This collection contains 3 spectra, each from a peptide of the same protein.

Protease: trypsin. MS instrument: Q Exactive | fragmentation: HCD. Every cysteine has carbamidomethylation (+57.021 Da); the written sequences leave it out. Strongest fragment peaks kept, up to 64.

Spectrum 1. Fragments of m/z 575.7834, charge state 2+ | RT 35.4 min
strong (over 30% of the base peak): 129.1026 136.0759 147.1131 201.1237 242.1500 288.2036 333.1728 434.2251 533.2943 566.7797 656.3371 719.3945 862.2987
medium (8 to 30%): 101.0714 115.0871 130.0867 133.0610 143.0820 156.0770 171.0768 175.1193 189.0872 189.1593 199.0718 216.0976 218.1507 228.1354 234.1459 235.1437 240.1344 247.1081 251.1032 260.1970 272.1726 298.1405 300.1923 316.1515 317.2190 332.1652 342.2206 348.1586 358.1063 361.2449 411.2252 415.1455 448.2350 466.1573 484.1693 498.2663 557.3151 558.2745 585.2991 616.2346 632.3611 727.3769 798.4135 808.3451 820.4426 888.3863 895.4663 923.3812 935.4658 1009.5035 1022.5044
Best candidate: QSDTSVVTGEK [very high]
Matched peaks:
m/z 147.1131: y1
m/z 434.2251: y4
m/z 533.2943: y5
m/z 632.3611: y6
m/z 719.3945: y7
m/z 820.4426: y8
m/z 935.4658: y9
m/z 1022.5044: y10
m/z 216.0976: b2
m/z 129.1026: y1-H2O
m/z 130.0867: y1-NH3
m/z 316.1515: y3-NH3
m/z 199.0718: b2-NH3
m/z 415.1455: b4-NH3
m/z 101.0714: a1
m/z 566.7797: precursor-H2O^2
m/z 300.1923: int VVT

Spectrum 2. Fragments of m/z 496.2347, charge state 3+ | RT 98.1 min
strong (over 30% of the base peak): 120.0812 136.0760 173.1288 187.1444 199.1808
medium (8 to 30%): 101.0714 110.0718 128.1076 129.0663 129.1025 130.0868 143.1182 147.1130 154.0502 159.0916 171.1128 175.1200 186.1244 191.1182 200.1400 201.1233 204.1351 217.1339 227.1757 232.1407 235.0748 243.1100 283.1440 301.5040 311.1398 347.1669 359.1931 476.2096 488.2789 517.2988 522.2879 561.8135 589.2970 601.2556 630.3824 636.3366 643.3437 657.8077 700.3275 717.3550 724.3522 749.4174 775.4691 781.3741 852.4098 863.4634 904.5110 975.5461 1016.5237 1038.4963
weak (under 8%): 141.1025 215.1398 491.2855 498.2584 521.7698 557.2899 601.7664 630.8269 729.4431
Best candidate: TLSM(+15.99)WAGPEHWR [very high]
Matched peaks:
m/z 175.1200: y1
m/z 498.2584: y3
m/z 724.3522: y5
m/z 781.3741: y6
m/z 852.4098: y7
m/z 1038.4963: y8
m/z 215.1398: b2
m/z 187.1444: a2
m/z 110.0718: H immonium
m/z 159.0916: W immonium

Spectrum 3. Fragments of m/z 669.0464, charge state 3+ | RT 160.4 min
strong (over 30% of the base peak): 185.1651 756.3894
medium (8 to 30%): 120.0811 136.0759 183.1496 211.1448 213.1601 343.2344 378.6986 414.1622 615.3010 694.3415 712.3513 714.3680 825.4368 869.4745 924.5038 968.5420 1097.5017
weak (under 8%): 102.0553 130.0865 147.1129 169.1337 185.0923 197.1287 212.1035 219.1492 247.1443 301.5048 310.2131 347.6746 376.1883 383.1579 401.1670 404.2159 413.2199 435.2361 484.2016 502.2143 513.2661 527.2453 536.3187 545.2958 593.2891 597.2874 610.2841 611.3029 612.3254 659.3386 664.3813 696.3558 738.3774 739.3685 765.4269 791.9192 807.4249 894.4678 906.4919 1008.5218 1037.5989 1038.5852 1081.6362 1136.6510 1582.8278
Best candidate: IVPLPSSETLVLPNSDPVK [very high]
Matched peaks:
m/z 147.1129: y1
m/z 343.2344: y3
m/z 545.2958: y5
m/z 659.3386: y6
m/z 756.3894: y7
m/z 378.6986: y7^2
m/z 869.4745: y8
m/z 435.2361: y8^2
m/z 968.5420: y9
m/z 1081.6362: y10
m/z 1582.8278: y15
m/z 791.9192: y15^2
m/z 213.1601: b2
m/z 310.2131: b3
m/z 924.5038: b9
m/z 1136.6510: b11
m/z 130.0865: y1-NH3
m/z 738.3774: y7-H2O
m/z 739.3685: y7-NH3
m/z 906.4919: b9-H2O
m/z 185.1651: a2
m/z 169.1337: int VP-CO
m/z 183.1496: int PL-CO
m/z 185.0923: int PS
m/z 197.1287: int VP
m/z 211.1448: int PL
m/z 212.1035: int PN
m/z 401.1670: int PSSE
m/z 414.1622: int PNSD
m/z 502.2143: int PSSET
m/z 610.2841: int PNSDPV
m/z 611.3029: int PLPSSE
m/z 615.3010: int PSSETL
m/z 102.0553: E immonium

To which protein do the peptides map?
Condensin complex subunit 2 (NCAPH, A0A8V0ZAJ5, Gallus gallus).

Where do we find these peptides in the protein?
IVPLPSSETLVLPNSDPVK (262-280), TLSMWAGPEHWR (416-427), QSDTSVVTGEK (645-655).

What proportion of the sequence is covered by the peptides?
Covered: 42 of 729 residues = 6%.